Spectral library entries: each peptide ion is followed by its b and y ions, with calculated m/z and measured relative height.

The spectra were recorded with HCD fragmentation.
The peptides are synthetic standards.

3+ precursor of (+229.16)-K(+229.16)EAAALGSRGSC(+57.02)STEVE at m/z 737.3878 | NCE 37
148.060 / 71% = y1,
247.129 / 44% = y2,
294.218 / 14% = b1++,
358.739 / 68% = b2++,
394.258 / 49% = b3++,
429.776 / 58% = b4++,
465.295 / 61% = b5++,
521.837 / 27% = b6++,
550.347 / 19% = b7++,
587.428 / 12% = b1,
593.863 / 8% = b8++,
671.914 / 12% = b9++,
716.471 / 8% = b2,
743.941 / 3% = b11++,
787.508 / 5% = b3,
823.956 / 7% = b12++,
867.472 / 12% = b13++,
917.996 / 32% = b14++,
929.582 / 5% = b5,
982.517 / 100% = b15++,
1168.490 / 14% = y11,
1281.574 / 8% = y12,
1352.611 / 7% = y13,
1423.648 / 5% = y14,
1494.685 / 5% = y15

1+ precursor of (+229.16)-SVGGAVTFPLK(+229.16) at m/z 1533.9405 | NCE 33
317.202 / 7% = b1,
376.276 / 29% = y1,
416.271 / 8% = b2,
473.292 / 4% = b3,
530.314 / 6% = b4,
586.413 / 100% = y3,
601.351 / 29% = b5,
700.419 / 38% = b6,
733.481 / 33% = y4,
801.467 / 50% = b7,
834.529 / 26% = y5,
933.597 / 9% = y6,
948.535 / 50% = b8,
1004.634 / 3% = y7,
1045.588 / 4% = b9,
1061.656 / 5% = y8,
1118.677 / 13% = y9,
1158.672 / 9% = b10,
1217.745 / 4% = y10

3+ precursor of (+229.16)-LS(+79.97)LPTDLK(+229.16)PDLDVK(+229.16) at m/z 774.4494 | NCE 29
343.254 / 35% = b1,
376.276 / 41% = y1,
475.344 / 33% = y2,
510.253 / 12% = b2,
623.337 / 6% = b3,
636.900 / 5% = y7++,
693.442 / 100% = y8++,
703.455 / 34% = y4,
703.907 / 55% = b8++,
720.389 / 5% = b4,
752.433 / 24% = b9++,
809.947 / 37% = b10++,
850.006 / 58% = y11++,
906.548 / 38% = y12++,
915.535 / 34% = y6,
924.002 / 15% = b12++,
936.464 / 21% = b6,
990.047 / 7% = y13++

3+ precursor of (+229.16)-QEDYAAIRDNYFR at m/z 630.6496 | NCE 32
120.081 / 7% = immonium F,
175.119 / 27% = y1,
322.187 / 3% = y2,
358.229 / 1% = b1,
435.714 / 1% = y6++,
485.251 / 1% = y3,
487.271 / 7% = b2,
492.257 / 2% = y7++,
527.775 / 1% = y8++,
563.294 / 2% = y9++,
588.814 / 5% = b8++,
599.294 / 21% = y4,
602.298 / 70% = b3,
644.825 / 100% = y10++,
646.328 / 35% = b9++,
702.339 / 6% = y11++,
703.349 / 17% = b10++,
714.321 / 10% = y5,
765.362 / 13% = b4,
784.881 / 15% = b11++,
836.399 / 11% = b5,
858.415 / 15% = b12++,
907.436 / 9% = b6

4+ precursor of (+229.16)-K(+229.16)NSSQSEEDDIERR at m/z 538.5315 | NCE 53
166.114 / 32% = y2++,
175.119 / 100% = y1,
230.635 / 4% = y3++,
287.177 / 32% = y4++,
294.218 / 6% = b1++,
331.220 / 4% = y2,
344.690 / 11% = y5++,
351.239 / 11% = b2++,
394.755 / 16% = b3++,
402.204 / 2% = y6++,
438.271 / 16% = b4++,
460.263 / 4% = y3,
502.300 / 11% = b5++,
545.816 / 3% = b6++,
573.347 / 3% = y4,
587.428 / 2% = b1,
610.338 / 4% = b7++,
688.374 / 3% = y5,
701.471 / 2% = b2

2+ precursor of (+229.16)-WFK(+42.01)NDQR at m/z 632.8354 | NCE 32
175.119 / 9% = y1,
303.178 / 100% = y2,
416.250 / 10% = b1,
481.750 / 1% = b5++,
563.318 / 5% = b2,
702.353 / 1% = y5,
733.423 / 4% = b3,
847.466 / 2% = b4,
849.421 / 3% = y6,
962.493 / 23% = b5,
1090.552 / 1% = b6

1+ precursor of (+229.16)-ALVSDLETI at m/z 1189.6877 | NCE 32
233.150 / 1% = y2,
301.207 / 31% = b1,
414.291 / 57% = b2,
513.360 / 54% = b3,
600.392 / 18% = b4,
715.419 / 100% = b5,
828.503 / 32% = b6,
957.545 / 44% = b7,
1058.593 / 14% = b8

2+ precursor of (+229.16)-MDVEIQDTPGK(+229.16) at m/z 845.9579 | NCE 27
361.211 / 15% = b1,
376.276 / 8% = y1,
433.297 / 3% = y2,
476.238 / 48% = b2,
530.350 / 58% = y3,
575.306 / 19% = b3,
631.398 / 100% = y4,
704.349 / 34% = b4,
746.425 / 15% = y5,
817.433 / 29% = b5,
874.483 / 24% = y6,
945.491 / 17% = b6,
987.567 / 17% = y7,
1060.518 / 69% = b7,
1116.610 / 12% = y8,
1161.566 / 19% = b8,
1215.678 / 17% = y9,
1330.705 / 5% = y10